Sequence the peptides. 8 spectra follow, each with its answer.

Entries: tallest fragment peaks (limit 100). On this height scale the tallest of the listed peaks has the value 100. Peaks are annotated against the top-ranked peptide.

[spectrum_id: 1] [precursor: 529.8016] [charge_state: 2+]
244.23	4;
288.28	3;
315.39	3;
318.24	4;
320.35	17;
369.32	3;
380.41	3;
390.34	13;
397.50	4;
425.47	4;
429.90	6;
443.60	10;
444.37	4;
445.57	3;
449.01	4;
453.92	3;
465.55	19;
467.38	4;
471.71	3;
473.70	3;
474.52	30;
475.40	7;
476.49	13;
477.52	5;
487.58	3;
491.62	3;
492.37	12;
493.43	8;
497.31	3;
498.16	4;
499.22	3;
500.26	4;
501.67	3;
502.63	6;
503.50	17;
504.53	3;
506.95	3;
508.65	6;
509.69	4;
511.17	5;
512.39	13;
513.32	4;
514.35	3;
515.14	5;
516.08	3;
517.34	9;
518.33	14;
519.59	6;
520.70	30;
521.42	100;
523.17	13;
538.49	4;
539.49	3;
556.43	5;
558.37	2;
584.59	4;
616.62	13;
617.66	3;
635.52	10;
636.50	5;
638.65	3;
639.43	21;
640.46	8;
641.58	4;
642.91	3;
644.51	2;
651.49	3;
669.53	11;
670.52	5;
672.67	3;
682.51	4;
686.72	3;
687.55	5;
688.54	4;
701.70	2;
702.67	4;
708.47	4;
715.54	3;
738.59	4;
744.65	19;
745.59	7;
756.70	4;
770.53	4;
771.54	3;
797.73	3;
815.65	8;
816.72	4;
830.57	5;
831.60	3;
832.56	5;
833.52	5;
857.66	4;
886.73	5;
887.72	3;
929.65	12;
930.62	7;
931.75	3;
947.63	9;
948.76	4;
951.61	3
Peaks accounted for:
- b3, 244.23
- b4, 315.39
- y3, 390.34
- b6-H2O, 425.47
- y4, 503.50
- y4 iso1, 504.53
- b7-H2O, 538.49
- b7, 556.43
- y5, 616.62
- y5 iso1, 617.66
- b8, 669.53
- y6, 687.55
- b9-H2O, 738.59
- y7, 744.65
- y7 iso1, 745.59
- b9, 756.70
- y8, 815.65
- y8 iso1, 816.72
- y9, 886.73
- y9 iso1, 887.72
Peptide candidates:
1. TAAAGALISQR 0.99
Calculated mass: 1057.5880 Da | Mass error: +0.6 ppm | Bonds covered: 8 of 10

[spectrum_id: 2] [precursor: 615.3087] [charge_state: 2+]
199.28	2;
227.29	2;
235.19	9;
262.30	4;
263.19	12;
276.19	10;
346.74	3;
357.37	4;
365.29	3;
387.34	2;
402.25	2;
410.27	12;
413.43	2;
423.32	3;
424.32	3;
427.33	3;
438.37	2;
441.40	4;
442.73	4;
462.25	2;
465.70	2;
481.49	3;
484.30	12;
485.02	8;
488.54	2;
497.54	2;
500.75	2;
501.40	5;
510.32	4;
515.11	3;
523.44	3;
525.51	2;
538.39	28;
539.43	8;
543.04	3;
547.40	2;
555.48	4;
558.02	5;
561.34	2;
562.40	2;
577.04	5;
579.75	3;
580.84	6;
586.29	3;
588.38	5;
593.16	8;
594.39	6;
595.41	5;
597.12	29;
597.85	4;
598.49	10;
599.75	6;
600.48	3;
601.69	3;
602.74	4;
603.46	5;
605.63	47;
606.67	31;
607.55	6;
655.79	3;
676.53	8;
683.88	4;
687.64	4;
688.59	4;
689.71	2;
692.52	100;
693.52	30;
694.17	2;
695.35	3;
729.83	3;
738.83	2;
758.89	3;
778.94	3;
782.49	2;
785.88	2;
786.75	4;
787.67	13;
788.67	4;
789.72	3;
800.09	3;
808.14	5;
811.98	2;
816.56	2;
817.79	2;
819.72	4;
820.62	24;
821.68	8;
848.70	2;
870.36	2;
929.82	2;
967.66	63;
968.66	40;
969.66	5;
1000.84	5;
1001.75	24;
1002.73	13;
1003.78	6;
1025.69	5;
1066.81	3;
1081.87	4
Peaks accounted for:
- a2, 235.19
- y2, 262.30
- b2, 263.19
- b3, 410.27
- y7²⁺, 484.30
- b4, 538.39
- b4 iso1, 539.43
- y5, 692.52
- y5 iso1, 693.52
- b6, 782.49
- y6, 820.62
- y6 iso1, 821.68
- y7, 967.66
Peptide candidates:
1. YVFQPFWSR 0.98
Calculated mass: 1228.6029 Da | Mass error: -0.1 ppm | Bonds covered: 5 of 8

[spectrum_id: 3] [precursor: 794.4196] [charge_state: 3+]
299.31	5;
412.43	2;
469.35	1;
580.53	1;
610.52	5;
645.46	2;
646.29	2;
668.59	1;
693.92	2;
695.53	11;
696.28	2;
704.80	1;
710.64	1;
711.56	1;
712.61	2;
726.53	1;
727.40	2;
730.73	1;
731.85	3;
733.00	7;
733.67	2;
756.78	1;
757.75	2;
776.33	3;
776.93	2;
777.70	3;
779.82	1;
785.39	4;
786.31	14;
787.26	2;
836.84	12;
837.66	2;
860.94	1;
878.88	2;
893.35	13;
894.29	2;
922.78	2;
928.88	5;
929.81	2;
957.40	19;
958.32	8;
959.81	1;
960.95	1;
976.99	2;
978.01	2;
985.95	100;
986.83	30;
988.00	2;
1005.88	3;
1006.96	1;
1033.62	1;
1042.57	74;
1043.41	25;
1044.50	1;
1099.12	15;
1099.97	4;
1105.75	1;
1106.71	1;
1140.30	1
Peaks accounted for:
- b3, 299.31
- b4, 412.43
- y22³⁺, 733.00
- y14²⁺, 757.75
- y15-H2O²⁺, 776.93
- y15²⁺, 786.31
- y16²⁺, 836.84
- y17²⁺, 893.35
- y8, 957.40
- y8 iso1, 958.32
- y20²⁺, 985.95
Peptide candidates:
1. NALLGGALTGAALSLTDSNVTHER 0.90
Calculated mass: 2380.2347 Da | Mass error: +1.0 ppm | Bonds covered: 8 of 23 | Source protein: Uncharacterized protein (SELMODRAFT_438581, D8QWV5) | Protein positions: 102-125 | Protein's organism: Selaginella moellendorffii

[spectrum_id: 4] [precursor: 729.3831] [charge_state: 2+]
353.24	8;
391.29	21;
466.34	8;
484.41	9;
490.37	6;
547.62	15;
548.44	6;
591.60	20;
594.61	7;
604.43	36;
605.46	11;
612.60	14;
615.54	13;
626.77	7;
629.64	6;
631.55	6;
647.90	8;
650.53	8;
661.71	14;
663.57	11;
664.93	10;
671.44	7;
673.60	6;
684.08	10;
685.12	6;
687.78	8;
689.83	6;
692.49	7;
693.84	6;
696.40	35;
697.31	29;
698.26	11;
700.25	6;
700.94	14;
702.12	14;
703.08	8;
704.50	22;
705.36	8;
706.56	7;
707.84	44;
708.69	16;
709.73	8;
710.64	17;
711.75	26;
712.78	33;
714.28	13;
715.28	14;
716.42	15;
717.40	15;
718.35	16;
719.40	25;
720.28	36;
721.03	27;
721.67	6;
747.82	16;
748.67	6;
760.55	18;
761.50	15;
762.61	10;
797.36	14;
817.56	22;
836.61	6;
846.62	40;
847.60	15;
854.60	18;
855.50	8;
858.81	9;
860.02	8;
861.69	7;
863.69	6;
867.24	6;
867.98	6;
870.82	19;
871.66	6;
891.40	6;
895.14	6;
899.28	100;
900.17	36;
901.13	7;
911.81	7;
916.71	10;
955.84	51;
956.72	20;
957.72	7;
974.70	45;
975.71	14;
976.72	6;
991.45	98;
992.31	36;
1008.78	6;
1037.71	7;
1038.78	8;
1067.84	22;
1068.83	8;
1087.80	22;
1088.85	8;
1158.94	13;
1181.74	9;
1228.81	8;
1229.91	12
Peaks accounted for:
- y3, 391.29
- b5-H2O, 466.34
- b5, 484.41
- y4, 490.37
- b6-H2O, 594.61
- y6, 604.43
- y6 iso1, 605.46
- b6, 612.60
- y12²⁺, 615.54
- precursor-H2O²⁺, 720.28
- b8-H2O, 836.61
- y8, 846.62
- y8 iso1, 847.60
- b8, 854.60
- b8 iso1, 855.50
- y9, 974.70
- y9 iso1, 975.71
- b11, 1067.84
- b11 iso1, 1068.83
- y10, 1087.80
- y10 iso1, 1088.85
- y12, 1229.91
Peptide candidates:
1. EVAALQIEGGVSER 0.99
Calculated mass: 1456.7522 Da | Mass error: -0.4 ppm | Bonds covered: 7 of 13

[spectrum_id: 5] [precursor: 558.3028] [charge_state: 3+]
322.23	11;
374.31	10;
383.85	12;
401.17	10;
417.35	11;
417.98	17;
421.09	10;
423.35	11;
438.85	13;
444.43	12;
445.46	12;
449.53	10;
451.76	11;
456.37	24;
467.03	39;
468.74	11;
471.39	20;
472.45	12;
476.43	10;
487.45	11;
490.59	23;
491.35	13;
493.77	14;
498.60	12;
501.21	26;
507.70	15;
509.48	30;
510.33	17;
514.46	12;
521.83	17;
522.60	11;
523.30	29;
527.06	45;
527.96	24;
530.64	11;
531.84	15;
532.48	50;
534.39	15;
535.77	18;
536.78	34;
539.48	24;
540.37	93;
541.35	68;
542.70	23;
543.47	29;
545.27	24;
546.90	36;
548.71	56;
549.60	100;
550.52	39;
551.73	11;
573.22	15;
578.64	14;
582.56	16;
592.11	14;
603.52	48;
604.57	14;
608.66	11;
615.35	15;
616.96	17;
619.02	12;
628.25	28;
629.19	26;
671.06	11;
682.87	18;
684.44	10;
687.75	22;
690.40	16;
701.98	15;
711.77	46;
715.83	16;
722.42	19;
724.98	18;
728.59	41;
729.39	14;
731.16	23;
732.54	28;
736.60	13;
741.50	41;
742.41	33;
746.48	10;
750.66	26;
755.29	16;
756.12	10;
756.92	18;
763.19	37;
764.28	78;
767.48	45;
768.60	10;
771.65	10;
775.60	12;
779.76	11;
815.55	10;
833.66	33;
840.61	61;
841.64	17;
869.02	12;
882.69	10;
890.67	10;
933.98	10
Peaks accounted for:
- y8²⁺, 417.35
- b8²⁺, 421.09
- y4, 445.46
- y9²⁺, 467.03
- b9²⁺, 471.39
- y5-H2O or y10-H2O²⁺, 514.46
- b10-H2O²⁺, 527.06
- y5, 532.48
- y6, 603.52
- y6 iso1, 604.57
- b14²⁺, 728.59
- y7, 732.54
- b7, 741.50
- b15²⁺, 764.28
- y8, 833.66
- b8, 840.61
- b8 iso1, 841.64
Peptide candidates:
1. AGWELALVTEASNLAK 0.99
Calculated mass: 1671.8832 Da | Mass error: +2.0 ppm | Bonds covered: 8 of 15

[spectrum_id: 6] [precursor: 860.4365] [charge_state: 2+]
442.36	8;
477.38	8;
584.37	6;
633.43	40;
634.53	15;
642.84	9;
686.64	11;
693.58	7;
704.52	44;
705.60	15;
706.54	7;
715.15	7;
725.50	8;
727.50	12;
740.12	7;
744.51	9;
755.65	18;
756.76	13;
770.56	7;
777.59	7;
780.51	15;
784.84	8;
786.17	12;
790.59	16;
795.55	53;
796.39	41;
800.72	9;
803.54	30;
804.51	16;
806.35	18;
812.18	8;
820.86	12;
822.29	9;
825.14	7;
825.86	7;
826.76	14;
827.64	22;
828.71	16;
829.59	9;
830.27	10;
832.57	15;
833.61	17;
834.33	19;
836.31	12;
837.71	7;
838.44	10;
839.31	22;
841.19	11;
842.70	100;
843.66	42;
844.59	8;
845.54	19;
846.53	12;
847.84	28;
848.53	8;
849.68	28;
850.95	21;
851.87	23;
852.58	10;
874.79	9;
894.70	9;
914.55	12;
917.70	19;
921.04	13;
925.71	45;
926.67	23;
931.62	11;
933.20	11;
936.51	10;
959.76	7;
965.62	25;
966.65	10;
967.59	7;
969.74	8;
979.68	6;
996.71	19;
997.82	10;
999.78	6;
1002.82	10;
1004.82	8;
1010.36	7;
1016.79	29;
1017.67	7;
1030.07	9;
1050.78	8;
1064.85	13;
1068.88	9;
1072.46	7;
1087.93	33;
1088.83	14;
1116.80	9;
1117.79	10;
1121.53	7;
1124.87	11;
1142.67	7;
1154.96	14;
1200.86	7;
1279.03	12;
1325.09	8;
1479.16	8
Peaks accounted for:
- b4, 442.36
- y6, 633.43
- y6 iso1, 634.53
- y7, 704.52
- y7 iso1, 705.60
- y14²⁺, 740.12
- y8, 803.54
- y8 iso1, 804.51
- precursor-H2O²⁺, 851.87
- b8, 917.70
- b9-NH3, 999.78
- y10, 1002.82
- b9, 1016.79
- b9 iso1, 1017.67
- b10, 1087.93
- b10 iso1, 1088.83
- a11, 1116.80
Peptide candidates:
1. IQEAYLQAVAGDSQAR 0.90
Calculated mass: 1718.8588 Da | Mass error: -0.2 ppm | Bonds covered: 6 of 15

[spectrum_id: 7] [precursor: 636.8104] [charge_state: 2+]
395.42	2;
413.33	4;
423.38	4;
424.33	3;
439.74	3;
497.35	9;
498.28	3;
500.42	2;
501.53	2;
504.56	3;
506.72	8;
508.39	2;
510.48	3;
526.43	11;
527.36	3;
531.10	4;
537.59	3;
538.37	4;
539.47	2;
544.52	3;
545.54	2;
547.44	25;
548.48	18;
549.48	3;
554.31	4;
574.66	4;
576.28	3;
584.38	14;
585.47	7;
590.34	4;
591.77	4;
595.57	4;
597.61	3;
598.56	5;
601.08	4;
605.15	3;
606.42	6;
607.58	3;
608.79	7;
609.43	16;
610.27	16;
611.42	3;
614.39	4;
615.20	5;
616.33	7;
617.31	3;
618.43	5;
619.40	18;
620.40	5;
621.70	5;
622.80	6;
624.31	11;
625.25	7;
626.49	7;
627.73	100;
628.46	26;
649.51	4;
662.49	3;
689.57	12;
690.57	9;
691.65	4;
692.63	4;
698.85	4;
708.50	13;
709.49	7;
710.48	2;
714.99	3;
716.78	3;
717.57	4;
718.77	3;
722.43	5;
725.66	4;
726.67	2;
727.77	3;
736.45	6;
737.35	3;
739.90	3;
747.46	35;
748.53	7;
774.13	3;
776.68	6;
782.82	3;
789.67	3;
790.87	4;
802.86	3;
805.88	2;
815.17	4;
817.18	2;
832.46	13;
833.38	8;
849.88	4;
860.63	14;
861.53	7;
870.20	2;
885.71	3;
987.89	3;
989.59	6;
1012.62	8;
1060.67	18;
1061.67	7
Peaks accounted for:
- b4-H2O, 395.42
- b4, 413.33
- y4, 497.35
- y4 iso1, 498.28
- b5, 526.43
- b5 iso1, 527.36
- y5, 584.38
- y5 iso1, 585.47
- precursor-H2O²⁺, 627.73
- b6, 689.57
- y6, 747.46
- y7, 860.63
- y7 iso1, 861.53
- y8, 989.59
- y9, 1060.67
- y9 iso1, 1061.67
Peptide candidates:
1. LVAEIYSPEDH 0.99
Calculated mass: 1271.6034 Da | Mass error: +2.2 ppm | Bonds covered: 6 of 10

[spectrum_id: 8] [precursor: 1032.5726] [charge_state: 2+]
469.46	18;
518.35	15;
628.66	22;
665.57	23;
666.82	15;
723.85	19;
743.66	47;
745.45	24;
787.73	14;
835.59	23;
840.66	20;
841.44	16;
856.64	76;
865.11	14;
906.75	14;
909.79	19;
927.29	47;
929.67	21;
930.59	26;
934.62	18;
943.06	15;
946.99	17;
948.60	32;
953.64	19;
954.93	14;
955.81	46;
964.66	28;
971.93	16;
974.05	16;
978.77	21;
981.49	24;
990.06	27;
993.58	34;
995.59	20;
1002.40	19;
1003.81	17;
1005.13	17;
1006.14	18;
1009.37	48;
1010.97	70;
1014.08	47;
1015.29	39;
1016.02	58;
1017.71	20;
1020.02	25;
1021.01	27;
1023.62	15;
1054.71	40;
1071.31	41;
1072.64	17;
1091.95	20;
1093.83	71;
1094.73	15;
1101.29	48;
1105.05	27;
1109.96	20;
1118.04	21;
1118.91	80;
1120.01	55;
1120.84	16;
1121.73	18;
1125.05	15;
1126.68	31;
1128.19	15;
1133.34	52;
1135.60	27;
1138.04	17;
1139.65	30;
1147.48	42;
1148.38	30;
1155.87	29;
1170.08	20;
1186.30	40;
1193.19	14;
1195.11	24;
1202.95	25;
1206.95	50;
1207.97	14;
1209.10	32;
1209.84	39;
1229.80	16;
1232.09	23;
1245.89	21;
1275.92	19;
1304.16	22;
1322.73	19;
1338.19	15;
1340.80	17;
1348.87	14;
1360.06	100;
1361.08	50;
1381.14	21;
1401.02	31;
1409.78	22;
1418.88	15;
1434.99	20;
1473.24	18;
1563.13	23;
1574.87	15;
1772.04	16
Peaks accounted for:
- y6, 628.66
- y7, 743.66
- b7-NH3, 745.45
- y15²⁺, 787.73
- y8, 856.64
- b9-NH3, 929.67
- y9, 955.81
- b10, 1109.96
- y10, 1118.91
- y10 iso1, 1120.01
- y11, 1232.09
- y13, 1360.06
- y13 iso1, 1361.08
- b13-H2O, 1418.88
- y14, 1473.24
Peptide candidates:
1. QNTFTIGALYVLDPLTAVK 0.99
Calculated mass: 2063.1303 Da | Mass error: +0.2 ppm | Bonds covered: 9 of 18 | Source protein: Uncharacterized protein (SELMODRAFT_143103, D8R0W2) | Protein positions: 210-228 | Protein's organism: Selaginella moellendorffii

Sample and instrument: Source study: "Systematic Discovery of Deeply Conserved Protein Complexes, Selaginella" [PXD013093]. organism=Selaginella moellendorffii. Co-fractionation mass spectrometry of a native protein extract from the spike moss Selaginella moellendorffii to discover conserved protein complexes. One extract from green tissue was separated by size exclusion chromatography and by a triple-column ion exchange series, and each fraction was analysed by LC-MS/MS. Protein digestion was performed with trypsin. Spectra from Orbitrap Fusion Lumos. MS2 resolution: low (0.5 m/z tolerance).